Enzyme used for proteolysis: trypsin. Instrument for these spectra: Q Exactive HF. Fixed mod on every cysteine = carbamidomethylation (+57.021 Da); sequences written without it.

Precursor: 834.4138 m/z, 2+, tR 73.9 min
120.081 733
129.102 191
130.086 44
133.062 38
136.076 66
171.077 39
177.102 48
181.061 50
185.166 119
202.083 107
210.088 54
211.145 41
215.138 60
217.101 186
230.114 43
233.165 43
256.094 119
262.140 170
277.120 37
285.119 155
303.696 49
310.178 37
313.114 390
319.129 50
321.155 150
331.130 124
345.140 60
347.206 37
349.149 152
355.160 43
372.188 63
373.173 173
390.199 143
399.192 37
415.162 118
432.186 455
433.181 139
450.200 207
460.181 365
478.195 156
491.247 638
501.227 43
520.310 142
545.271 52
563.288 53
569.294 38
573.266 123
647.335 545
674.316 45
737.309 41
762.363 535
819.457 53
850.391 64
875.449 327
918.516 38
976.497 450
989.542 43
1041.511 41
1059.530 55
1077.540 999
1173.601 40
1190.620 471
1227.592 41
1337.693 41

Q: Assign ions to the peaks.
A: y2 +DK = 262.140 | y3 +Q = 390.199 | y4 +T = 491.247 | y6 +GV = 647.335 | y7 +D = 762.363 | y8 +I = 875.449 | y9 +T = 976.497 | y10 +T = 1077.540 | y11 +I = 1190.620 | y12 +F = 1337.693 | b4 = 331.130 | b5 +F = 478.195 | y1-H2O = 129.102 | y1-NH3 = 130.086 | y3-H2O = 372.188 | y3-NH3 = 373.173 | y10-H2O = 1059.530 | y11-NH3 = 1173.601 | b3-H2O = 256.094 | b4-H2O = 313.114 | b5-H2O = 460.181 | b6-H2O = 573.266 | b7-H2O = 674.316 | a5 = 450.200 | int(SGG) = 202.083 | int(IT) = 215.138 | int(TQ) = 230.114 | int(TQD) = 345.140 | int(SGGF) = 349.149 | immonium F = 120.081

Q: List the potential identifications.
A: ESGGFITTIDGVTQDK, 99%

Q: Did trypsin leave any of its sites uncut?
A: Missed sites: 0.

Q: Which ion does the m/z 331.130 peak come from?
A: mz=331.130; ion=b4; description=the first 4 residues (ESGG), charge 1+

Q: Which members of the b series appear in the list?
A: b4 and b5.

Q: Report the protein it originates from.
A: DUF4430 domain-containing protein (IGS65_004505, A0AAX1K5N0), residues 73 to 88.